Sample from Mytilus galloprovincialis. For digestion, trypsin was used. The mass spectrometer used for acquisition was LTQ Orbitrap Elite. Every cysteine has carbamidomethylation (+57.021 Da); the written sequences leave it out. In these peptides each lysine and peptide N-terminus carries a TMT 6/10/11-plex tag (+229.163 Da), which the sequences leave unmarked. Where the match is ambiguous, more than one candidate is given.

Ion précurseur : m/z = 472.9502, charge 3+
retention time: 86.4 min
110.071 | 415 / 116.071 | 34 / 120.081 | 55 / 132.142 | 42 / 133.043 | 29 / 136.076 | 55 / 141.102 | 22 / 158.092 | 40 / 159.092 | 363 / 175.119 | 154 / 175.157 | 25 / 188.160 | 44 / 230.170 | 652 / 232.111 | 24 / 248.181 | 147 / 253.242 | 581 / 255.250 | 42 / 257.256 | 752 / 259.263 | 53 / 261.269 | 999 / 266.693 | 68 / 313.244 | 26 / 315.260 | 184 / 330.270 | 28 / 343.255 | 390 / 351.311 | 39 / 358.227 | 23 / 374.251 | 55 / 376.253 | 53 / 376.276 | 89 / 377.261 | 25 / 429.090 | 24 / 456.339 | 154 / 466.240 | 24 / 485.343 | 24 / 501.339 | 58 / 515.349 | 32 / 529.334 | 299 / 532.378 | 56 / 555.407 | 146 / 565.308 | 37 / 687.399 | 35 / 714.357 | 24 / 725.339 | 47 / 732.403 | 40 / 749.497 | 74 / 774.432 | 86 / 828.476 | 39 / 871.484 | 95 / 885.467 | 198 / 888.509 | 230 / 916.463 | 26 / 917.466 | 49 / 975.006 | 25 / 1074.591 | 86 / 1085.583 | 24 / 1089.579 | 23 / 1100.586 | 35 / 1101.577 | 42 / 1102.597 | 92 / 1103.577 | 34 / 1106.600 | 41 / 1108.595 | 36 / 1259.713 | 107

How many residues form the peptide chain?
8 residues long.

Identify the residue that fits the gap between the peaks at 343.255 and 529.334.
Observed difference: 186.079. Matching residue: tryptophan (W). Residue mass: 186.079.

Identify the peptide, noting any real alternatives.
- LWPSGDKR, probable

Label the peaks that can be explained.
y1-NH3	158.092
W immonium	159.092
y1	175.119
cleaved tag	230.170
y2^2+	266.693
a1	315.260
b1	343.255
a2	501.339
y2-NH3	515.349
b2	529.334
y2	532.378
y4-NH3	687.399
y5-NH3	774.432
y6-NH3	871.484
b6	885.467
y6	888.509
y7	1074.591

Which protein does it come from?
Phosphoribosylaminoimidazole carboxylase / phosphoribosylaminoimidazole-succinocarboxamide synthase (MGAL_10B064041, A0A8B6DDU4), residues 218 to 225.

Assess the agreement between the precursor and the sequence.
Theoretical m/z 472.9503; mass error -0.2 ppm.

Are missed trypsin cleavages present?
Total missed: 1 (after K7).